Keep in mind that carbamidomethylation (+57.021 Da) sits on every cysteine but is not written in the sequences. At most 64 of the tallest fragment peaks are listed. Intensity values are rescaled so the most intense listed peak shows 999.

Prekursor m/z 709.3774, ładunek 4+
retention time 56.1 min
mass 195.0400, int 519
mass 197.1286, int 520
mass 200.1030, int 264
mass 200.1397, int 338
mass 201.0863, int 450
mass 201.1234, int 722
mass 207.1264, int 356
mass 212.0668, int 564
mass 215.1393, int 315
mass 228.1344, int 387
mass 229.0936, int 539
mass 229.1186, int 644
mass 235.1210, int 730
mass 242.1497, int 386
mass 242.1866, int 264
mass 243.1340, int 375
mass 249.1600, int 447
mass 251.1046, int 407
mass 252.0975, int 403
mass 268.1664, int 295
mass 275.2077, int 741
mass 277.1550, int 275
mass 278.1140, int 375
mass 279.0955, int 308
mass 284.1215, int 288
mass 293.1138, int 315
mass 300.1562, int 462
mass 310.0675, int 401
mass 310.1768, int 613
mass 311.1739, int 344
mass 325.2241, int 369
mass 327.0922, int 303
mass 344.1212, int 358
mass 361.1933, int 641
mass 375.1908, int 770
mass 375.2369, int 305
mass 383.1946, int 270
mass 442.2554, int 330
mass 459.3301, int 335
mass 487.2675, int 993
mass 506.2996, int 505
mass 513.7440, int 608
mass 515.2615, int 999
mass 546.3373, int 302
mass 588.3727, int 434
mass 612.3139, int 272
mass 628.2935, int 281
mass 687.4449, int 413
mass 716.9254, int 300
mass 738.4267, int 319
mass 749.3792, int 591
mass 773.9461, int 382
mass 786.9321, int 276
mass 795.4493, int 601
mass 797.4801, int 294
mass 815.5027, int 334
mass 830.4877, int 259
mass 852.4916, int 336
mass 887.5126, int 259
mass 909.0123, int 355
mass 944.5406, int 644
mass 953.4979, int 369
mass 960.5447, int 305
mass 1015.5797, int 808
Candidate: unidentified

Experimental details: The proteins had been digested by trypsin. Method used for fragmentation: HCD.